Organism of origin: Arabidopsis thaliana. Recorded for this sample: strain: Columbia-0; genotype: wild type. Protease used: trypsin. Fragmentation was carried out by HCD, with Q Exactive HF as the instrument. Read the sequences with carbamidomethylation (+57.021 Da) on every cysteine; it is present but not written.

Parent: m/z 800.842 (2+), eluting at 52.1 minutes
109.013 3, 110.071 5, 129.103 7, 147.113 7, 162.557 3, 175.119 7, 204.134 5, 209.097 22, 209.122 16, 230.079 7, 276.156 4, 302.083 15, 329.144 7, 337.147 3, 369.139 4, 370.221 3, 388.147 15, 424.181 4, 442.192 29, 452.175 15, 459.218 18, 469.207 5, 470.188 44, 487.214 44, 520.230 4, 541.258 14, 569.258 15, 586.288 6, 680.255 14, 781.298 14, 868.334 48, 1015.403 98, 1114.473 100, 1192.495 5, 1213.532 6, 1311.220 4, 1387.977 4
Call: GTDNVVFSTCDEEK
Match confidence: near certain
Molecular formula: C65H101N17O28S
Calculated monoisotopic mass: 1599.6723 Da
Share of listed intensity explained: 74%
Cleavages seen: 9 of 13
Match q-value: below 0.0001
Order not fixed by the main ion series: G1-N4, D11-E12
Fragment matches:
* 1114.47 = y9
* 1015.40 = y8
* 868.33 = y7
* 470.19 = b5-NH3
* 487.21 = b5
* 459.22 = a5
* 569.26 = b6-NH3
* 388.15 = b4
* 680.26 = y5
* 781.30 = y6
* 230.08 = int DN
* 129.10 = y1-H2O
* 147.11 = y1
* 329.14 = int DNV
* 586.29 = b6
* 1213.53 = y10
* 469.21 = b5-H2O
* 520.23 = y4
* 276.16 = y2